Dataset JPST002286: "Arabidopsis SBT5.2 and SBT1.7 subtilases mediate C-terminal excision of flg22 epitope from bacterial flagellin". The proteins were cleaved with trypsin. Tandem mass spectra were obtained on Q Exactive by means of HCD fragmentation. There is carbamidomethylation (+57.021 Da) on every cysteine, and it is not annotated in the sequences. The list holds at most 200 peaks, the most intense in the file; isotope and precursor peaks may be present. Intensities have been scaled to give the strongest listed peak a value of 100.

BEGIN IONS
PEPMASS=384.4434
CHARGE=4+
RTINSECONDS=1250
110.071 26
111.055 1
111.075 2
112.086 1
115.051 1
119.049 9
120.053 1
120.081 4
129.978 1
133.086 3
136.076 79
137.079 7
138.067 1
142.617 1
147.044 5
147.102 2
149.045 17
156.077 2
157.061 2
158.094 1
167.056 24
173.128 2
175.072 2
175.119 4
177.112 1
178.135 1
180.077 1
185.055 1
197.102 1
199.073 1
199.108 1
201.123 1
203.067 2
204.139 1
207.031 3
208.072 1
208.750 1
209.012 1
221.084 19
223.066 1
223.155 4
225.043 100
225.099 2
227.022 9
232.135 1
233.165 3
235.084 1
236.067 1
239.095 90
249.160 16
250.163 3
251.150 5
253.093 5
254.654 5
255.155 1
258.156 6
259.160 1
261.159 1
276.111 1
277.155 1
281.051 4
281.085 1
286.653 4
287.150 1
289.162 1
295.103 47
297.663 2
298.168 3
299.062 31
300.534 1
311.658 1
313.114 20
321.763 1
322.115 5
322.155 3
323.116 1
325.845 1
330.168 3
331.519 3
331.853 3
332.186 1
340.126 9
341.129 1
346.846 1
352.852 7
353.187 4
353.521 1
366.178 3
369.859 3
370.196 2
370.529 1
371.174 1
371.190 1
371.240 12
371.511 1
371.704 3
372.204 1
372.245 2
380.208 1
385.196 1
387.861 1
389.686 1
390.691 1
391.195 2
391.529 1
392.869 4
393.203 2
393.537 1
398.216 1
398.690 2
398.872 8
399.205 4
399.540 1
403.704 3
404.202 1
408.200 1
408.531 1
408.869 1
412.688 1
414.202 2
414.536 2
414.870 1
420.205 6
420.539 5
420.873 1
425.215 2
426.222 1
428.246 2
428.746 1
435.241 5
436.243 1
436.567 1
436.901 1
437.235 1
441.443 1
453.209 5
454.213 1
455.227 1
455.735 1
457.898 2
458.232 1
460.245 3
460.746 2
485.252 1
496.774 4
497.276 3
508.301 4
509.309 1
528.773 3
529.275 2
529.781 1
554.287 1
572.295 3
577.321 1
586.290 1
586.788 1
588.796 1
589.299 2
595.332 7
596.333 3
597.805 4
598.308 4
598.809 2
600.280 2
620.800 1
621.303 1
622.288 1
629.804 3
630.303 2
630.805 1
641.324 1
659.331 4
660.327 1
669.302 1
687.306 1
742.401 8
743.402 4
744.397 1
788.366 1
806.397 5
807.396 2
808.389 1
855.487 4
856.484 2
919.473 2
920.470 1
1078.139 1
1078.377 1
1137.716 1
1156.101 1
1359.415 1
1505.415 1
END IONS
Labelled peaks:
110.071,immonium H
111.075,immonium H iso1
112.086,immonium R-NH3
120.081,immonium F
136.076,immonium Y
137.079,immonium Y iso1
158.094,y1-NH3
175.119,y1
249.160,a2
250.163,a2 iso1
254.654,y4-CH4SO²⁺
255.155,y4-CH4SO²⁺ iso1
258.156,y2-CH4SO
259.160,y2-CH4SO iso1
277.155,b2
286.653,y4²⁺
298.168,y5-CH4SO²⁺
322.115,internal SDH-H2O
322.155,y2
323.116,internal SDH-H2O iso1
330.168,y5²⁺
340.126,internal SDH
341.129,internal SDH iso1
352.852,y8³⁺
353.187,y8³⁺ iso1
353.521,y8³⁺ iso2
366.178,internal DHL
371.240,y3-CH4SO
371.704,y6-CH4SO²⁺
372.204,y6-CH4SO²⁺ iso1
391.195,y9³⁺
391.529,y9³⁺ iso1
398.216,internal HLF
403.704,y6²⁺
404.202,y6²⁺ iso1
420.205,y10³⁺
420.539,y10³⁺ iso1
420.873,y10³⁺ iso2
428.246,y7-CH4SO²⁺
428.746,y7-CH4SO²⁺ iso1
435.241,y3
436.243,y3 iso1
453.209,internal ISDH
454.213,internal ISDH iso1
457.898,y11³⁺
458.232,y11³⁺ iso1
460.245,y7²⁺
460.746,y7²⁺ iso1
485.252,internal HLFS
496.774,y8-CH4SO²⁺
497.276,y8-CH4SO²⁺ iso1
508.301,y4-CH4SO
509.309,y4-CH4SO iso1
528.773,y8²⁺
529.275,y8²⁺ iso1
529.781,y8²⁺ iso2
554.287,y4-H2O
572.295,y4
586.290,y9²⁺
586.788,y9²⁺ iso1
595.332,y5-CH4SO
596.333,y5-CH4SO iso1
597.805,y10-CH4SO²⁺
598.308,y10-CH4SO²⁺ iso1
598.809,y10-CH4SO²⁺ iso2
620.800,y10-H2O²⁺
621.303,y10-H2O²⁺ iso1
629.804,y10²⁺
630.303,y10²⁺ iso1
630.805,y10²⁺ iso2
641.324,y5-H2O
659.331,y5
742.401,y6-CH4SO
743.402,y6-CH4SO iso1
806.397,y6
807.396,y6 iso1
855.487,y7-CH4SO
856.484,y7-CH4SO iso1
Candidate: YISDHLFSHLM(+15.99)R [near certain]
Monoisotopic mass: 1533.7398 Da | Explained intensity: 40% | Cleavages seen: 11 of 11 | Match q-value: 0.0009 | Residues the ladder does not order: none